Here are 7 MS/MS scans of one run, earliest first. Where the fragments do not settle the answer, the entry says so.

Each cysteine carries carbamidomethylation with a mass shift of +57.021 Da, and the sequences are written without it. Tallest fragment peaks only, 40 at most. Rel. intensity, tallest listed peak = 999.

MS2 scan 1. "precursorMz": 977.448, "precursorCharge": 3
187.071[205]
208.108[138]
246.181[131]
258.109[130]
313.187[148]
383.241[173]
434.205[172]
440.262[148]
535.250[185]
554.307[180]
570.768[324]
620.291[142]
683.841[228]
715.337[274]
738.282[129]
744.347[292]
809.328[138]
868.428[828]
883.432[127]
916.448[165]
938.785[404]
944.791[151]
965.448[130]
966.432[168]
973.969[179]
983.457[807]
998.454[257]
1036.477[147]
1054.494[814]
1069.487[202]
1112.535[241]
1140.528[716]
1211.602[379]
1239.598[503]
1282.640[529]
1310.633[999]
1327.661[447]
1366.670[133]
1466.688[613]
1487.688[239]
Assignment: GEATAERPGEAAVASSPS[+79.9663]KAN[+0.9840]GQENGHVK - probable
Matched peaks: [(246.181, "y2"), (383.241, "y3"), (440.262, "y4"), (554.307, "y5"), (868.428, "y8"), (983.457, "y9"), (1054.494, "y10"), (187.071, "b2"), (258.109, "b3"), (715.337, "b7"), (998.454, "b10"), (1069.487, "b11"), (535.250, "b11++"), (1140.528, "b12"), (570.768, "b12++"), (1239.598, "b13"), (1310.633, "b14"), (965.448, "y9-H2O"), (966.432, "y9-NH3"), (1036.477, "y10-H2O"), (1466.688, "b16-H2O"), (1112.535, "a12"), (1211.602, "a13"), (1282.640, "a14"), (944.791, "precursor-H3PO4+++"), (313.187, "internal-AAVA")]

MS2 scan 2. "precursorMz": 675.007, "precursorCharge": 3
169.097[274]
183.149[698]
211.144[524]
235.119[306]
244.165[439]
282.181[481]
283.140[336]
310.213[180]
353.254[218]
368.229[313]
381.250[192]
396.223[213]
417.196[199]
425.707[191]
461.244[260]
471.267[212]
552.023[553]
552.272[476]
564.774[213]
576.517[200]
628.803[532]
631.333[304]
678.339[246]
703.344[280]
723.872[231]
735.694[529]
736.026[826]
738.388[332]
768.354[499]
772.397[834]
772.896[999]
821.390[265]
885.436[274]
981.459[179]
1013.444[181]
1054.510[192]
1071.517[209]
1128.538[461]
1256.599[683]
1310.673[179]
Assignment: APLVPHSGS[+79.9663]IEKAEIHEK picked at isotope +1 - uncertain; alternatively APLVPHS[+79.9663]GSIEKAEIHEK picked at isotope +1 - outside chance
Matched peaks (top candidate): [(821.390, "y14++"), (169.097, "b2"), (282.181, "b3"), (381.250, "b4"), (723.872, "y13-H3PO4++"), (772.397, "y14-H3PO4++"), (471.267, "b10-H3PO4++"), (353.254, "a4"), (772.896, "y14-H3PO4++ iso1")]

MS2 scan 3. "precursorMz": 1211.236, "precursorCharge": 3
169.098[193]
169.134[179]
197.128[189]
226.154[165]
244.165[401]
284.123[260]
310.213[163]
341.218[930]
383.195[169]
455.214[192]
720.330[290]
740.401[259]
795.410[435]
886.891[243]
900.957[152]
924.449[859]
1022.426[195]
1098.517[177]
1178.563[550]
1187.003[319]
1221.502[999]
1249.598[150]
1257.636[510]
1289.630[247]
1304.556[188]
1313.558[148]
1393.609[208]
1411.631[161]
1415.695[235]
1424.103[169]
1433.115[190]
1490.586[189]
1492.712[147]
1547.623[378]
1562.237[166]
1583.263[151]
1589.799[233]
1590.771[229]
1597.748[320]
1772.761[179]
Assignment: GAVIRQN[+0.9840]S[+79.9663]DPTSEGPGPSPNPPSWVRPDNEAPPK - uncertain; alternatively GAVIRQ[+0.9840]NS[+79.9663]DPTSEGPGPSPNPPSWVRPDNEAPPK - outside chance
Matched peaks (top candidate): [(244.165, "y2"), (1589.799, "y14"), (795.410, "y14++"), (900.957, "y16++"), (341.218, "b4"), (740.401, "b7"), (1022.426, "b9"), (226.154, "y2-H2O"), (924.449, "b9-H3PO4"), (1178.563, "precursor-H3PO4+++"), (284.123, "internal-EGP")]

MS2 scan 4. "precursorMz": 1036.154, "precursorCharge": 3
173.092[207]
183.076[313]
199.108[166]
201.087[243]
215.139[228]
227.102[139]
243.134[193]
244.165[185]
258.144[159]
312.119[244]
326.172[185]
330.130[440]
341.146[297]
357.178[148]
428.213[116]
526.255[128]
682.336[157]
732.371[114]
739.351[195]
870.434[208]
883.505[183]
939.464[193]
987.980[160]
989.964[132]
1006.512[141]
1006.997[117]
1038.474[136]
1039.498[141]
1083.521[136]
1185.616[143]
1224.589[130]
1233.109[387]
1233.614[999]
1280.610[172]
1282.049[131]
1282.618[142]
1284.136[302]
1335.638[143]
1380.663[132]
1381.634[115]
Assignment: EAELT[+79.9663]PENIAAAREESEPEVKEDVIEK picked at isotope +1 - outside chance; alternatively EAELTPENIAAAREES[+79.9663]EPEVKEDVIEK picked at isotope +1 - outside chance; alternatively EAELT[+79.9663]PEN[+0.9840]IAAAREESEPEVKEDVIEK - outside chance
Matched peaks (top candidate): [(732.371, "y6"), (1185.616, "y10"), (201.087, "b2"), (330.130, "b3"), (258.144, "y2-H2O"), (1006.512, "y18-NH3++"), (1233.109, "y22-NH3++"), (183.076, "b2-H2O"), (312.119, "b3-H2O"), (526.255, "b5-H3PO4"), (173.092, "a2"), (326.172, "internal-PEV"), (341.146, "internal-PEN"), (357.178, "internal-ENI"), (428.213, "internal-ENIA"), (1233.614, "y22-NH3++ iso1")]

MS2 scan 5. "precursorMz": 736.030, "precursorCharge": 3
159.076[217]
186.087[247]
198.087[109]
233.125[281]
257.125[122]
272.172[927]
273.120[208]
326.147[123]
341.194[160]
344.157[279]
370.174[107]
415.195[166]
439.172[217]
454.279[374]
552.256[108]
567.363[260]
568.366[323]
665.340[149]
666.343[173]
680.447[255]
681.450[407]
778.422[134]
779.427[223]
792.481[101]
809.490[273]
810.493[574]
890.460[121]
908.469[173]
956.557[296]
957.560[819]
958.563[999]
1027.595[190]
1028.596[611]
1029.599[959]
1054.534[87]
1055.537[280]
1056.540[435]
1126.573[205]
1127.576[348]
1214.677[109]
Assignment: ELEKRAS[+79.9663]GQAFELILS[+79.9663]PR picked at isotope +2 - probable
Matched peaks: [(272.172, "y2"), (439.172, "y3"), (552.256, "y4"), (665.340, "y5"), (778.422, "y6"), (1054.534, "y8"), (341.194, "y3-H3PO4"), (454.279, "y4-H3PO4"), (567.363, "y5-H3PO4"), (680.447, "y6-H3PO4"), (809.490, "y7-H3PO4"), (956.557, "y8-H3PO4"), (1027.595, "y9-H3PO4"), (257.125, "internal-GQA"), (568.366, "y5-H3PO4 iso1"), (666.343, "y5 iso1"), (681.450, "y6-H3PO4 iso1"), (779.427, "y6 iso1"), (810.493, "y7-H3PO4 iso1"), (957.560, "y8-H3PO4 iso1"), (958.563, "y8-H3PO4 iso2"), (1028.596, "y9-H3PO4 iso1"), (1029.599, "y9-H3PO4 iso2"), (1055.537, "y8 iso1"), (1056.540, "y8 iso2")]

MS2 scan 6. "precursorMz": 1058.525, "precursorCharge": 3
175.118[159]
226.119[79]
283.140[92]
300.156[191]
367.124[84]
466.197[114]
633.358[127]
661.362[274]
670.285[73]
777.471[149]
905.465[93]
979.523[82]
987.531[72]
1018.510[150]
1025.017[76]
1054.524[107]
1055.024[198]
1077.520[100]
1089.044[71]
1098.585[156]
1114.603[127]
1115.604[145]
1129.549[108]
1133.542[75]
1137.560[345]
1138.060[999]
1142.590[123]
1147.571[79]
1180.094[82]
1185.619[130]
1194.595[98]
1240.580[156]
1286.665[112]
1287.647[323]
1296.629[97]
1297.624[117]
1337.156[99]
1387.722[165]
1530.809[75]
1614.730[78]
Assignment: ADIVQQLLQ[+0.9840]QGAS[+79.9663]PNAATTSGYTPLHLAAR - outside chance; alternatively ADIVQQ[+0.9840]LLQQGAS[+79.9663]PNAATTSGYTPLHLAAR - outside chance; alternatively ADIVQ[+0.9840]QLLQQGAS[+79.9663]PNAATTSGYTPLHLAAR - outside chance; alternatively ADIVQQLLQQ[+0.9840]GAS[+79.9663]PNAATTSGYTPLHLAAR - outside chance
Matched peaks (top candidate): [(175.118, "y1"), (777.471, "y7"), (1098.585, "y10"), (1185.619, "y11"), (1286.665, "y12"), (1387.722, "y13"), (300.156, "b3"), (905.465, "y18-H3PO4++")]

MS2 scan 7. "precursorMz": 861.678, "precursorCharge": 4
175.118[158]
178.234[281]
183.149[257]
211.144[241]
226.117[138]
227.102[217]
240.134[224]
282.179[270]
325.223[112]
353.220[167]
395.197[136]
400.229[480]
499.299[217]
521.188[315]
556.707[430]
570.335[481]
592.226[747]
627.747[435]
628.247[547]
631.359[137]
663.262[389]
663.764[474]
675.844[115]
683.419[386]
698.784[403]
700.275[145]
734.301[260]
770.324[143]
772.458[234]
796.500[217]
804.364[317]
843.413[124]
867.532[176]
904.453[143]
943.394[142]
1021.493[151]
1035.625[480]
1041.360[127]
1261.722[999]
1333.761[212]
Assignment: TNS[+79.9663]ICDGAAAAAAAAAAASGFPLAPEPAALLAVPGAR picked at isotope +1 - uncertain; alternatively T[+79.9663]NSICDGAAAAAAAAAAASGFPLAPEPAALLAVPGAR picked at isotope +1 - outside chance
Matched peaks (top candidate): [(175.118, "y1"), (400.229, "y4"), (499.299, "y5"), (570.335, "y6"), (683.419, "y7"), (796.500, "y8"), (867.532, "y9"), (1035.625, "y11"), (1261.722, "y13"), (631.359, "y13++"), (1041.360, "b10"), (943.394, "b10-H3PO4"), (226.117, "internal-PGA"), (240.134, "internal-PAA"), (282.179, "internal-PLA")]

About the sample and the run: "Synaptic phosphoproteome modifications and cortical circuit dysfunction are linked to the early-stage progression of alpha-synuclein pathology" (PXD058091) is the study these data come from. organism=Mus musculus. Recorded for this sample: strain: C57; material: sensorimotor cortex homogenate; treatment: alpha-synuclein preformed fibrils; time: 3 months post-injection; extract: phosphopeptide enrichment (PolyMAC). Digestion was done with trypsin. The instrument was Orbitrap Fusion Lumos, and the fragmentation method was HCD.